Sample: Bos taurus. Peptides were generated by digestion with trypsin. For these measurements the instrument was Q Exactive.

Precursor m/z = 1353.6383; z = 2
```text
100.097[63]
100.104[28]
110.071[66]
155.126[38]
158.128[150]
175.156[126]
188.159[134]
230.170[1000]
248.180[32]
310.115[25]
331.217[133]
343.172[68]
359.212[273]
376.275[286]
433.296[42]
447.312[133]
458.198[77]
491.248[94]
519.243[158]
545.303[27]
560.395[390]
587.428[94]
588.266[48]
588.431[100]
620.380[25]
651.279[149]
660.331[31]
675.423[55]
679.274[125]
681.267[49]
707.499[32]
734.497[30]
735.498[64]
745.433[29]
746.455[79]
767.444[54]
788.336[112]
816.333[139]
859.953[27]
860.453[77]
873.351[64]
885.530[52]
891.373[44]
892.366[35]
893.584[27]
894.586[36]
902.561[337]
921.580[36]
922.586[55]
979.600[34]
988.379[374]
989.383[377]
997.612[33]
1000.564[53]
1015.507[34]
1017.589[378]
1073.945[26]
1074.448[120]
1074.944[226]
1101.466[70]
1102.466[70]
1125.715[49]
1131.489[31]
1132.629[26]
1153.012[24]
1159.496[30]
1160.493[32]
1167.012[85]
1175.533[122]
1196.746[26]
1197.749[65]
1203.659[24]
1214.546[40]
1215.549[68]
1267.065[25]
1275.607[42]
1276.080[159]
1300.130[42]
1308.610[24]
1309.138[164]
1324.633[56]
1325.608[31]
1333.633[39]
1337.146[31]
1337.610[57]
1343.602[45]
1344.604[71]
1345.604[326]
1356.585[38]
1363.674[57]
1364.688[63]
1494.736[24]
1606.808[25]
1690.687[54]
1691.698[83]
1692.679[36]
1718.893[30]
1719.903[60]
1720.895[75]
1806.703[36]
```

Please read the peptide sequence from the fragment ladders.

With a charge of 2+, the precursor at m/z 1353.6383 amounts to 2705.262 Da as a neutral molecule.

We read the y series from the C-terminus, starting from water plus a proton (19.018):
y1 376.275: +357.257 = K(+229.16)
y2 447.312: +71.037 = A
y3 560.395: +113.083 = L/I
y4 675.423: +115.028 = D
y5 746.455: +71.032 = A
y6 902.561: +156.106 = R
y7 1017.589: +115.028 = D
y(n) 1203.659: +186.070 = a gap (could be W, or A + D, or E + G, in either order)
y(n) 1363.674: +160.015 = C(+57.02)
y(n) 1718.893: +355.219 = a gap that this step does not resolve
Subtracting the last y ion from MH+: 987.38 = a gap that this step does not resolve

b ladder as read from the N-terminus, with a proton (1.007) as the base:
b1 359.212: +358.205 = E with the terminal +229.16
b2 519.243: +160.031 = C(+57.02)
b3 679.274: +160.031 = C(+57.02)
b4 816.333: +137.059 = H
b5 873.351: +57.018 = G
b6 988.379: +115.028 = D
b7 1101.466: +113.087 = L/I
b8 1214.546: +113.080 = L/I
b9 1343.602: +129.056 = E

Combined: (tmt)-EC(cam)C(cam)HGDLLEC(cam){186.070}DRADLAK(tmt). These steps give only the mass of each gap. L is written for L/I.

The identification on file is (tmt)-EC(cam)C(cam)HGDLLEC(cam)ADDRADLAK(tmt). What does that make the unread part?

The gap of 186.070 is AD, calculated 186.064.
Whole peptide: calculated 2705.261 Da, measured 2705.262.

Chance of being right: 99%
Assignments:
376.275 → y1
447.312 → y2
560.395 → y3
675.423 → y4
746.455 → y5
902.561 → y6
1017.589 → y7
1203.659 → y9
1363.674 → y10
1718.893 → y13
859.953 → y13^2
359.212 → b1
519.243 → b2
679.274 → b3
816.333 → b4
873.351 → b5
988.379 → b6
1101.466 → b7
1214.546 → b8
1343.602 → b9
1073.945 → b16^2
885.530 → y6-17
1000.564 → y7-17
331.217 → a1
491.248 → a2
651.279 → a3
788.336 → a4
310.115 → HGD internal
343.172 → DRA internal
458.198 → ADDR internal
110.071 → Imm-H
230.170 → intact tag
989.383 → b6 iso1
1102.466 → b7 iso1
1344.604 → b9 iso1
1364.688 → y10 iso1
1719.903 → y13 iso1
1720.895 → y13 iso2